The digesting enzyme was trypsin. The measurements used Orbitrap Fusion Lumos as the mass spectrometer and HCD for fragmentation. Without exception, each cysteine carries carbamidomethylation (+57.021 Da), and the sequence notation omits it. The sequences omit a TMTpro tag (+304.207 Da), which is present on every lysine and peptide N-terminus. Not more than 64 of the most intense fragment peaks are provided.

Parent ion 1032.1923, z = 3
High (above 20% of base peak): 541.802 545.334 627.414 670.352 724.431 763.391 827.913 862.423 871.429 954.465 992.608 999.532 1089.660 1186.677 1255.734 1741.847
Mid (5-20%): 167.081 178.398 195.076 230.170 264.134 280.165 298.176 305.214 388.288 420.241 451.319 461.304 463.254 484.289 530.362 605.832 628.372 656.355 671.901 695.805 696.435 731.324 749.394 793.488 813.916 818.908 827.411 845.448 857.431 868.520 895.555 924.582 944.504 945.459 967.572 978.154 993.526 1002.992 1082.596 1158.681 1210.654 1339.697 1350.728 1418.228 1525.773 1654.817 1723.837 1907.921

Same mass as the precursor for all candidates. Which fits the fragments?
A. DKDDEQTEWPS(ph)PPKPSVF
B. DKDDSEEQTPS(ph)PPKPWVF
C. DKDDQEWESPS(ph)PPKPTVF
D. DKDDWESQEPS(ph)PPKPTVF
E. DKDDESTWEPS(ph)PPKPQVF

C. The b and y ions that match come to 11 for A, 5 for B, 20 for C, 12 for D and 5 for E.

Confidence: confident, 99%
Assignments:
y4	463.254
y5	895.555
y6	992.608
y7	1089.660
y7 2+	545.334
b1	420.241
b3	967.572
b3 2+	484.289
b4	1082.596
b4 2+	541.802
b5	1210.654
b5 2+	605.832
b6	1339.697
b6 2+	670.352
b7	1525.773
b7 2+	763.391
b8	1654.817
b8 2+	827.913
b9	1741.847
b9 2+	871.429
y8-H3PO4	1158.681
y9-H3PO4	1255.734
y9-H3PO4 2+	628.372
b8-H2O 2+	818.908
b9-H2O	1723.837
b9-H2O 2+	862.423
b11-H3PO4	1907.921
b11-H3PO4 2+	954.465
b12-H3PO4 2+	1002.992
prec-H3PO4 3+	999.532
internal PTV-H2O	280.165
internal PTV	298.176
internal PK	530.362
internal PPK	627.414
internal PPKPTV	924.582
whole tag	305.214